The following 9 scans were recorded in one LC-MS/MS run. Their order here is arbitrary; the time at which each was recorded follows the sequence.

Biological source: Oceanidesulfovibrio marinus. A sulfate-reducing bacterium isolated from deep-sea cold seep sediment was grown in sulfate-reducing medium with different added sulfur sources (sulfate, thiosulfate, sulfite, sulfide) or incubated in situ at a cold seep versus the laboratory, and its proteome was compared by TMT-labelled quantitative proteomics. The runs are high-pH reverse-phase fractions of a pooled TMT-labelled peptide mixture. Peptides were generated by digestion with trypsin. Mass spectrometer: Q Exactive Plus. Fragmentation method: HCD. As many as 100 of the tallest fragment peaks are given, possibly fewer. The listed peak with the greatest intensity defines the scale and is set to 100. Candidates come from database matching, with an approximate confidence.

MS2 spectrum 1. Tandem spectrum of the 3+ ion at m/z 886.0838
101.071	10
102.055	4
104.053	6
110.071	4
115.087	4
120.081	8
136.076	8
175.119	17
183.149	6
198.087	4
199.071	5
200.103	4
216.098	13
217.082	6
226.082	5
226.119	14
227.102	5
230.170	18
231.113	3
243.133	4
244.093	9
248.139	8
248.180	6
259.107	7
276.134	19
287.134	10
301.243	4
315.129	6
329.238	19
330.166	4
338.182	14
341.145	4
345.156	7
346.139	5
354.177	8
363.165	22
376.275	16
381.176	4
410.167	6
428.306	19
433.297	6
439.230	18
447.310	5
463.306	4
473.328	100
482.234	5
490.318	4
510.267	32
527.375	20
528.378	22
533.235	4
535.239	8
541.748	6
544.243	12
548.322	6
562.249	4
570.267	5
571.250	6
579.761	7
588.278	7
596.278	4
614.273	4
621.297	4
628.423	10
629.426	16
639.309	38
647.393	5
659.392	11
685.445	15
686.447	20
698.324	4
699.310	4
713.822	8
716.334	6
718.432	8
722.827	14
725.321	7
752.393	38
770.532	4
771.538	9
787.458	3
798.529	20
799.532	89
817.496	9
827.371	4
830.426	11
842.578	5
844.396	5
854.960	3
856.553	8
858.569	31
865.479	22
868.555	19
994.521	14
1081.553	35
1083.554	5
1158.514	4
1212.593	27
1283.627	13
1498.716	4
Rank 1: QFSPQQQNEASQAMSELLEATYR (0.99)
Peak assignments:
mz,ion
101.071,a1
102.055,imm(E)
104.053,imm(M)
120.081,imm(F)
136.076,imm(Y)
175.119,y1
248.139,a2
259.107,b2-NH3
276.134,b2
287.134,internal-ASQ
315.129,internal-NEA
330.166,internal-SEL
338.182,y2
345.156,b3-H2O
346.139,b3-NH3
354.177,internal-PQQ
363.165,b3
439.230,y3
482.234,internal-PQQQ
510.267,y4
570.267,b5-H2O
571.250,b5-NH3
588.278,b5
596.278,internal-PQQQN
621.297,y5-H2O
639.309,y5
698.324,b6-H2O
699.310,b6-NH3
716.334,b6
725.321,internal-PQQQNE
752.393,y6
827.371,b7-NH3
844.396,b7
865.479,y7
994.521,y8
1081.553,y9
1158.514,b10
1212.593,y10
1283.627,y11
1498.716,y13
tR = 50.9 min

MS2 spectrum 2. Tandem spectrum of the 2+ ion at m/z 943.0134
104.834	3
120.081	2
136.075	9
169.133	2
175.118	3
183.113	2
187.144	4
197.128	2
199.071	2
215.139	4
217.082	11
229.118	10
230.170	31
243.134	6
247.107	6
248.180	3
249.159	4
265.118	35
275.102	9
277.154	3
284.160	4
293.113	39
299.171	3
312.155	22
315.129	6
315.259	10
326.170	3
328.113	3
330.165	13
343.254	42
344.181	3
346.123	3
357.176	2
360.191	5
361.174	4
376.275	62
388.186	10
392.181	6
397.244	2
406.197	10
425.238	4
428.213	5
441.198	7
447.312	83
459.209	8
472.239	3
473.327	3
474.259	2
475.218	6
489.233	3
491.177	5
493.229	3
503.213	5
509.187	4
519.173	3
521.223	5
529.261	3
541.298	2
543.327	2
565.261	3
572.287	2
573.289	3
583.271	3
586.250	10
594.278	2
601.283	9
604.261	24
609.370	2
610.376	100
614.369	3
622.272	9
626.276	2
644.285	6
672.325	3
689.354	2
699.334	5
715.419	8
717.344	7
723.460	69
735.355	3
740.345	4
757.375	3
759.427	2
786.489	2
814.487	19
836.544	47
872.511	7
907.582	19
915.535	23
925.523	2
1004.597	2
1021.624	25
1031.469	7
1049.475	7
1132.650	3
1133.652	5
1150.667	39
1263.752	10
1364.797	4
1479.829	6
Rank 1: EYIDTIENALLYAK[TMT6plex] (0.99)
Peak assignments:
mz,ion
136.075,imm(Y)
187.144,internal-TI-CO
197.128,internal-TI-H2O
199.071,internal-DT-H2O
215.139,internal-TI
217.082,internal-DT
229.118,internal-ID
230.170,intact tag
243.134,internal-IE
249.159,internal-YI-CO
265.118,a2
275.102,b2-H2O
277.154,internal-YI
293.113,b2
299.171,internal-NAL
312.155,internal-IDT-H2O
315.129,internal-ENA
326.170,internal-TIE-H2O
330.165,internal-IDT
344.181,internal-TIE
357.176,internal-IEN
376.275,y1
388.186,b3-H2O
392.181,internal-YID
406.197,b3
428.213,internal-IENA
447.312,y2
459.209,internal-DTIE
493.229,a4
503.213,b4-H2O
521.223,b4
594.278,a5
604.261,b5-H2O
610.376,y3
622.272,b5
717.344,b6-H2O
723.460,y4
735.355,b6
836.544,y5
907.582,y6
1004.597,y7-NH3
1021.624,y7
1031.469,b9-H2O
1049.475,b9
1132.650,y8-H2O
1150.667,y8
1263.752,y9
1364.797,y10
1479.829,y11
tR = 53.5 min

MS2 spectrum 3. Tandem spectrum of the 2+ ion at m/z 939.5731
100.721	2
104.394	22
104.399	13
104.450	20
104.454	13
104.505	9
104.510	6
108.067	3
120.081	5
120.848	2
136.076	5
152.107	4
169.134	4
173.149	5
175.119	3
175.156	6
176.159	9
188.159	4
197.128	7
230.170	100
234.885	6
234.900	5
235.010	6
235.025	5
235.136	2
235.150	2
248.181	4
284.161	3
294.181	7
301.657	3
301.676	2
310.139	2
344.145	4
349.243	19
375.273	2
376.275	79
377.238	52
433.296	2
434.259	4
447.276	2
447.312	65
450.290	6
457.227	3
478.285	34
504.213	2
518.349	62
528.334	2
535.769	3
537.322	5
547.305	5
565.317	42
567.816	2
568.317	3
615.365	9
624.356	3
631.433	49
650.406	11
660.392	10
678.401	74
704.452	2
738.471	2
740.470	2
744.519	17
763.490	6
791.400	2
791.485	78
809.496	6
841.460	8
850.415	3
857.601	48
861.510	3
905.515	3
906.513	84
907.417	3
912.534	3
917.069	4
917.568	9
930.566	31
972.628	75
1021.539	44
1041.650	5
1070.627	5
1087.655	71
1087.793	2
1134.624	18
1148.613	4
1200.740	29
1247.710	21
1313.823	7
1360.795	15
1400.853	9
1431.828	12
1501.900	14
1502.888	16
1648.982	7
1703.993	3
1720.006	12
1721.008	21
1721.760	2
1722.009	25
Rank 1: [TMT6plex]-FTSLLN[Deamidated]DLILAAK[TMT6plex] (0.99)
Peak assignments:
mz,ion
120.081,imm(F)
230.170,intact tag
344.145,internal-LN[Deamidated]D
349.243,a1
376.275,y1
377.238,b1
447.312,y2
450.290,a2
457.227,internal-LLN[Deamidated]D
478.285,b2
518.349,y3
537.322,a3
547.305,b3-H2O
565.317,b3
631.433,y4
650.406,a4
660.392,b4-H2O
678.401,b4
744.519,y5
763.490,a5
791.485,b5
857.601,y6
906.513,b6
930.566,p-H2O 2+
972.628,y7
1021.539,b7
1070.627,y8-NH3
1087.655,y8
1134.624,b8
1200.740,y9
1247.710,b9
1313.823,y10
1360.795,b10
1400.853,y11
1431.828,b11
1501.900,y12
tR = 57.1 min

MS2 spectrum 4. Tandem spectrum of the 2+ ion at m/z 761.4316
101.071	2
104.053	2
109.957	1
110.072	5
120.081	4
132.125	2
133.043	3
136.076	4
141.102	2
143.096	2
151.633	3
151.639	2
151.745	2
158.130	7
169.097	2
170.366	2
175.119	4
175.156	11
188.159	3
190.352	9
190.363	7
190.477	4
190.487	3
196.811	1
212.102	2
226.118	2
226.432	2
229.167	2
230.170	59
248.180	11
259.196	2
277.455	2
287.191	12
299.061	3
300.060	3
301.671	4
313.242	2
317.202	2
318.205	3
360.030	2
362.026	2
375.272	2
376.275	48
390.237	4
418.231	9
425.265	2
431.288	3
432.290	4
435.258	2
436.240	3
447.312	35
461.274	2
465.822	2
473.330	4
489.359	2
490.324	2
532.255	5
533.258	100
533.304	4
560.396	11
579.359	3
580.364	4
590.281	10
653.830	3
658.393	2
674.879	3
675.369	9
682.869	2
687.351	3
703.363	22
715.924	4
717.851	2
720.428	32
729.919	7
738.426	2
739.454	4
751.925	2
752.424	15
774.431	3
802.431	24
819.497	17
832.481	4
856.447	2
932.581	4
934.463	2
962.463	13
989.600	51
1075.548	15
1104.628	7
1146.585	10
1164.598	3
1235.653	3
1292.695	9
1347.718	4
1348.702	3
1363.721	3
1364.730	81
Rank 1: [TMT6plex]-GMDGLVC[Carbamidomethyl]IAK[TMT6plex] (0.99)
Peak assignments:
mz,ion
104.053,imm(M)
133.043,imm(C(cam))
230.170,intact tag
259.196,a1
287.191,b1
376.275,y1
390.237,a2
418.231,b2
447.312,y2
533.258,b3
560.396,y3
590.281,b4
675.369,a5
703.363,b5
720.428,y4
752.424,p-H2O 2+
802.431,b6
819.497,y5
932.581,y6
934.463,a7
962.463,b7
989.600,y7
1075.548,b8
1104.628,y8
1146.585,b9
tR = 41.8 min

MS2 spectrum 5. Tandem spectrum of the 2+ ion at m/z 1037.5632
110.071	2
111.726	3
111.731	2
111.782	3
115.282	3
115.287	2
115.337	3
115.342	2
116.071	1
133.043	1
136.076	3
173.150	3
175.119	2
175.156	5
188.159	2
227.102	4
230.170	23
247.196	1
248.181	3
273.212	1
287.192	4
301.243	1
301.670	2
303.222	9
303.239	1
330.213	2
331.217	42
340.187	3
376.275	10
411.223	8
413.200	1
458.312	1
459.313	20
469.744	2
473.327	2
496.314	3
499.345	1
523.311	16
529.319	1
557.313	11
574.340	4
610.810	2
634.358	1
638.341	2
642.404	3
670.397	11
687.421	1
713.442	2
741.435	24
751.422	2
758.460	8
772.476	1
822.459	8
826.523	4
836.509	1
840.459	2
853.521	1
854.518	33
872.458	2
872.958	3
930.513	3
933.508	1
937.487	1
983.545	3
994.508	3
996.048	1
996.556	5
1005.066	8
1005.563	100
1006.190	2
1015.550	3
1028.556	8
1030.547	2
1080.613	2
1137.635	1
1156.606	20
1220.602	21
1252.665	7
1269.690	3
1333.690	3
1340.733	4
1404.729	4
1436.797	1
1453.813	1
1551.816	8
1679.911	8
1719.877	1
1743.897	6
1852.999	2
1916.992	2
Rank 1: [TMT6plex]-TPEIALPEGDALDM[Oxidation]K[TMT6plex] (0.99)
Peak assignments:
mz,ion
227.102,internal-PE
230.170,intact tag
303.222,a1
331.217,b1
340.187,internal-PEI
376.275,y1
411.223,internal-PEIA
459.313,y2-CH4SO
523.311,y2
529.319,a3
557.313,b3
574.340,y3-CH4SO
610.810,y9 2+
638.341,y3
642.404,a4
670.397,b4
687.421,y4-CH4SO
713.442,a5
741.435,b5
751.422,y4
758.460,y5-CH4SO
822.459,y5
826.523,a6
836.509,b6-H2O
840.459,y14-CH4SO 2+
854.518,b6
872.458,y14 2+
872.958,y14 2+ 13C
930.513,y7-CH4SO
937.487,y6
994.508,y7
1005.563,p-CH4SO 2+
1028.556,p-H2O 2+
1080.613,b8
1137.635,b9
1156.606,y9-CH4SO
1220.602,y9
1252.665,b10
1269.690,y10-CH4SO
1333.690,y10
1340.733,y11-CH4SO
1404.729,y11
1436.797,b12
1453.813,y12-CH4SO
1551.816,b13
1679.911,y14-CH4SO
1743.897,y14
tR = 45.1 min

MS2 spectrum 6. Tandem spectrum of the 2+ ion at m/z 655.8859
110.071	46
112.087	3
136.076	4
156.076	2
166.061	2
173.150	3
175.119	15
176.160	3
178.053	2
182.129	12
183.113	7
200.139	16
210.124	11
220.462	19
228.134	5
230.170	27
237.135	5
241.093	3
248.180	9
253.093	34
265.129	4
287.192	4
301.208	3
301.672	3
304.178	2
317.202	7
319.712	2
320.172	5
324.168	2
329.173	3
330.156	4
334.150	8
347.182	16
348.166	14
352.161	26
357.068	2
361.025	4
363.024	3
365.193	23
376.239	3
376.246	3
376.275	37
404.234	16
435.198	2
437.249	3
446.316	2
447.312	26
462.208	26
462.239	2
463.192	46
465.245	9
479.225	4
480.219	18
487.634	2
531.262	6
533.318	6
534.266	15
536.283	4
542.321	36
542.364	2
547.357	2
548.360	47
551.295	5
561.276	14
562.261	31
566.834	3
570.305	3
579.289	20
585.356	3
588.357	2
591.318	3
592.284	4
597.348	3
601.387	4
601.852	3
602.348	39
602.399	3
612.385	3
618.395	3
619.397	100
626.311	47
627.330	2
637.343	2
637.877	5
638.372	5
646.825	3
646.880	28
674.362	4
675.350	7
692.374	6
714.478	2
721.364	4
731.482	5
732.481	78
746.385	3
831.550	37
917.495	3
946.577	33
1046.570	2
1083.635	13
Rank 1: QVHDVIATAK[TMT6plex] (0.99)
Peak assignments:
mz,ion
110.071,imm(H)
200.139,a2
210.124,b2-H2O
228.134,b2
230.170,intact tag
237.135,internal-VH
253.093,internal-HD
347.182,b3-H2O
348.166,b3-NH3
352.161,internal-VHD
365.193,b3
376.275,y1
447.312,y2
462.208,b4-H2O
463.192,b4-NH3
465.245,internal-HDVI
480.219,b4
533.318,y8-H2O 2+
542.321,y8 2+
548.360,y3
551.295,a5
561.276,b5-H2O
562.261,b5-NH3
579.289,b5
601.387,y4-H2O
619.397,y4
646.880,p-H2O 2+
674.362,b6-H2O
675.350,b6-NH3
692.374,b6
732.481,y5
746.385,b7-NH3
831.550,y6
946.577,y7
1083.635,y8
tR = 16.2 min

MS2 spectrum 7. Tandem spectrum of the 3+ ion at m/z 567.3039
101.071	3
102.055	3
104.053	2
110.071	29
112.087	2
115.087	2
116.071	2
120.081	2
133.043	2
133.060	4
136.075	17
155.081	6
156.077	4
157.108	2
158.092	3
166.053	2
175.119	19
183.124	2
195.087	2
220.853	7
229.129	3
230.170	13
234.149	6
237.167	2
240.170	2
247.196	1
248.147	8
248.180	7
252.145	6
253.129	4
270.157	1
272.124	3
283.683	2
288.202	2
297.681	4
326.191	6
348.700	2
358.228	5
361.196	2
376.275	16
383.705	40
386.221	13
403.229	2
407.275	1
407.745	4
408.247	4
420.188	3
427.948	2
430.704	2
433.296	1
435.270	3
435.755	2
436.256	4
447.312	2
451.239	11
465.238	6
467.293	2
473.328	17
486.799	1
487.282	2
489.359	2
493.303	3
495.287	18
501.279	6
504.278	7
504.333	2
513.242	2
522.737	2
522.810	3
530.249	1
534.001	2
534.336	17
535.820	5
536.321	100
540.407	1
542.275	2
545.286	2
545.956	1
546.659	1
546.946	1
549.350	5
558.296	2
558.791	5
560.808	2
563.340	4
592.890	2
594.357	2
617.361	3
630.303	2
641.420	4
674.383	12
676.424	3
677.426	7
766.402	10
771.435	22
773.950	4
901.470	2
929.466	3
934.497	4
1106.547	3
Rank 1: [TMT6plex]-QHVGN[Deamidated]YPGITVER (0.99)
Peak assignments:
mz,ion
101.071,imm(Q)
102.055,imm(E)
110.071,imm(H)
112.087,imm(R-NH3)
136.075,imm(Y)
157.108,y1-H2O
158.092,y1-NH3
175.119,y1
230.170,intact tag
248.147,b2 2+
272.124,internal-VGN[Deamidated]
297.681,b3 2+
326.191,b4 2+
358.228,b1
383.705,b5 2+
386.221,y7 2+
403.229,y3
465.238,b6 2+
467.293,a2
495.287,b2
504.278,y4
542.275,b8 2+
594.357,b3
617.361,y5
674.383,y6
766.402,b5
771.435,y7
901.470,a6
929.466,b6
934.497,y8
1106.547,y10
tR = 22.6 min

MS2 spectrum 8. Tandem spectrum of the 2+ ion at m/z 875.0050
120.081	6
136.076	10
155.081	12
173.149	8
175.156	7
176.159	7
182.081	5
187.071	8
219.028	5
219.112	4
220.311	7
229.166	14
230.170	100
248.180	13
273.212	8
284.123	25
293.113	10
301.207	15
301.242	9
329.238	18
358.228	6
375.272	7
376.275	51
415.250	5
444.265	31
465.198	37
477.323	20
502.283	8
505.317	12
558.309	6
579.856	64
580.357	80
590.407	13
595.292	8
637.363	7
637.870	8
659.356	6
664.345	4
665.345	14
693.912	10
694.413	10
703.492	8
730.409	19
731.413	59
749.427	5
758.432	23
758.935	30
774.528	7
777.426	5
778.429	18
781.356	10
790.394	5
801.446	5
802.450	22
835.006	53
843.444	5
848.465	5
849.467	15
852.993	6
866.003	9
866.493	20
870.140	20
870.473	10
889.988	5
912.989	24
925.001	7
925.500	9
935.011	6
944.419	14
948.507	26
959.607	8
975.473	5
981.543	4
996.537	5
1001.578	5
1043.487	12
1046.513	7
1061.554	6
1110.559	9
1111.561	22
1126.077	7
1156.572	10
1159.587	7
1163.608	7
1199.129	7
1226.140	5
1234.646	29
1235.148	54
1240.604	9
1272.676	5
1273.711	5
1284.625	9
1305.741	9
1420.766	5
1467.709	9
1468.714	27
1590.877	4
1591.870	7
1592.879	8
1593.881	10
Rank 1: [TMT6plex]-VN[Deamidated]NTMGQALLTK[TMT6plex] (0.99)
Peak assignments:
mz,ion
230.170,intact tag
301.242,a1
329.238,b1
376.275,y1
444.265,b2
477.323,y2
558.309,b3
590.407,y3
659.356,b4
703.492,y4
774.528,y5
790.394,b5
866.003,p-H2O 2+
866.493,p-NH3 2+
959.607,y7
975.473,b7
1046.513,b8
1159.587,b9
1272.676,b10
1305.741,y10
1420.766,y11
tR = 40.3 min

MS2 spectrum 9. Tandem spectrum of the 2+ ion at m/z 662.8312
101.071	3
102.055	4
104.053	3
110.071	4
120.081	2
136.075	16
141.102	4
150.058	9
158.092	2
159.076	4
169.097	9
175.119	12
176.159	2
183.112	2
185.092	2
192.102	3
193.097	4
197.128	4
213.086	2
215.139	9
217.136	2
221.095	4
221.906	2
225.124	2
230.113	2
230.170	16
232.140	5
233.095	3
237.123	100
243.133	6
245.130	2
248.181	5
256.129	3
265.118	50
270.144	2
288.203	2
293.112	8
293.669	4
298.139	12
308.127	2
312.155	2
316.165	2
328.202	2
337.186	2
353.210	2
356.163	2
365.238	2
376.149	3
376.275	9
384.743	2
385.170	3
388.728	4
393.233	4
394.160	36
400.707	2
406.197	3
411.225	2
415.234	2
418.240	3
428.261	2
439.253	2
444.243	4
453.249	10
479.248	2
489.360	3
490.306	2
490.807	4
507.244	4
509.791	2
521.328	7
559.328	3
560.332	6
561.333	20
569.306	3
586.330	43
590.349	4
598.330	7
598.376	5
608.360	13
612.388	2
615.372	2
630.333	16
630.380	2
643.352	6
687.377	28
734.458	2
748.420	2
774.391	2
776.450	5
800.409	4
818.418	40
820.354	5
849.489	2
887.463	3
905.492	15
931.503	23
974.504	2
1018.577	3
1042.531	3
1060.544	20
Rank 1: TYEIMTPASVGR (0.99)
Peak assignments:
mz,ion
102.055,imm(E)
104.053,imm(M)
136.075,imm(Y)
141.102,internal-PA-CO
158.092,y1-NH3
159.076,internal-AS
169.097,internal-PA
175.119,y1
215.139,internal-EI-CO
217.136,internal-IM-CO
225.124,internal-EI-H2O
232.140,y2
233.095,internal-MT
237.123,a2
243.133,internal-EI
245.130,internal-IM
256.129,internal-PAS
265.118,b2
270.144,internal-TPA
293.112,internal-YE
293.669,y6 2+
376.149,b3-H2O
394.160,b3
400.707,y8-H2O 2+
406.197,internal-YEI
418.240,y4
479.248,a4
507.244,b4
569.306,y6-NH3
586.330,y6
687.377,y7
800.409,y8-H2O
818.418,y8
931.503,y9
1042.531,y10-H2O
1060.544,y10
tR = 27.5 min